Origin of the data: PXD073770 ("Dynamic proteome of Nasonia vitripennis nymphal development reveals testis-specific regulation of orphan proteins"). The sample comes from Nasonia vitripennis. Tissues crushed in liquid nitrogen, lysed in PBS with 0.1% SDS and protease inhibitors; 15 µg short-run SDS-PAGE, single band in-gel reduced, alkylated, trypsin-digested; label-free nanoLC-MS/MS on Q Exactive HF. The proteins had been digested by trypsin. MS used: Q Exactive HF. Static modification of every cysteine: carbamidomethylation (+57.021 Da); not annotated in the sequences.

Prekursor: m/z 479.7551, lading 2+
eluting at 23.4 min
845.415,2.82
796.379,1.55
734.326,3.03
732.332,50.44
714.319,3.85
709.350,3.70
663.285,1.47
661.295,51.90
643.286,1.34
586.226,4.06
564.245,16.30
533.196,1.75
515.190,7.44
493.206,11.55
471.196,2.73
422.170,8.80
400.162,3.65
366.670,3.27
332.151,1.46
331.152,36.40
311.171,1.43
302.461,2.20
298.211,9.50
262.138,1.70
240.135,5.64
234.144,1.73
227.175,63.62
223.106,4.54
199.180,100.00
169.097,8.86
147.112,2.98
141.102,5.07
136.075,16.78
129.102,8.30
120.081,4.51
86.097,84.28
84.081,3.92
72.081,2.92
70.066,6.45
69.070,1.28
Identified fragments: 147.112 y1 +K | 262.138 y2 +D | 422.170 y3 +C | 493.206 y4 +A | 564.245 y5 +A | 661.295 y6 +P | 331.152 y6 2+ | 732.332 y7 +A | 366.670 y7 2+ | 845.415 y8 +I | 227.175 b2 +II | 298.211 b3 +A | 129.102 y1-H2O | 643.286 y6-H2O | 714.319 y7-H2O | 199.180 a2 | 141.102 internal-AP-CO | 169.097 internal-AP | 240.135 internal-APA | 311.171 internal-APAA | 400.162 internal-PAAC | 515.190 internal-PAACD | 70.066 immonium P | 84.081 immonium K-NH3 | 86.097 immonium L/I
Proposed peptide: IIAPAACDK
Confidence in the match: 0.99
Mods: only the fixed ones | Formula: C41H71N11O13S | Precursor mass error: +0.3 ppm | Bonds covered: 8 of 8 | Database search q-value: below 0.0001 | Measured neutral mass: 957.496 Da | Stretches of unproven order: none